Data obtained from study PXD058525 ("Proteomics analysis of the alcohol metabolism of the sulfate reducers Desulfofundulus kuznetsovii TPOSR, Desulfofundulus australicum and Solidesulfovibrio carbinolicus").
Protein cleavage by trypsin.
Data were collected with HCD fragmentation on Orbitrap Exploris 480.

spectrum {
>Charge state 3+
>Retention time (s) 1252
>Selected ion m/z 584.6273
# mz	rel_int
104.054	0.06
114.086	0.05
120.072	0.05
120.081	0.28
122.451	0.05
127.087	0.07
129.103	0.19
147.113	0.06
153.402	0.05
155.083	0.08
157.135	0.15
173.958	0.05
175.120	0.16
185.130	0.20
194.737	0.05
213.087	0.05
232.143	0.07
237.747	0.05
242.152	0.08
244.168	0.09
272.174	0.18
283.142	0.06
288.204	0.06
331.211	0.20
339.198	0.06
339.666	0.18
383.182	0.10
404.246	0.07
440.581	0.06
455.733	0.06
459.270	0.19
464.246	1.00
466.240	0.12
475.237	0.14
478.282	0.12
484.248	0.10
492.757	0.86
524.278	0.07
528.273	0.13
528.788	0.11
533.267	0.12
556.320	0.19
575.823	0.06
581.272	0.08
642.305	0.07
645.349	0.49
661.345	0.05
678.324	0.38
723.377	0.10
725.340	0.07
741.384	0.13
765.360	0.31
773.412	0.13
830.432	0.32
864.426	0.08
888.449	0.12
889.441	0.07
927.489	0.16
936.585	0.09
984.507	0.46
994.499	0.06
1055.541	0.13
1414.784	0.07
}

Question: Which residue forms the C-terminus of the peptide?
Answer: Residue: arginine (R).

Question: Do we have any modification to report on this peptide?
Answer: No, there is none to report.

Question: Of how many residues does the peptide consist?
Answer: 15 residues.

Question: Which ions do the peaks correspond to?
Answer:
* 175.120 = y1
* 466.240 = y3
* 581.272 = y4
* 678.324 = y5
* 339.666 = y5(2+)
* 765.360 = y6
* 383.182 = y6(2+)
* 864.426 = y7
* 642.305 = b6
* 741.384 = b7
* 888.449 = b8
* 723.377 = b7-H2O
* 120.081 = imm(F)

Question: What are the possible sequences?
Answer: AKTPDEVFVSPDYQR
Confidence in the match: 0.99
Likely interfering peptide: LAGPGQWQGVR [z=2] - b2 185.130, b3 242.152, y3 331.211, y4 459.270, y5 645.349, y6 773.412, y7 830.432, y8 927.489, y9 984.507, y10 1055.541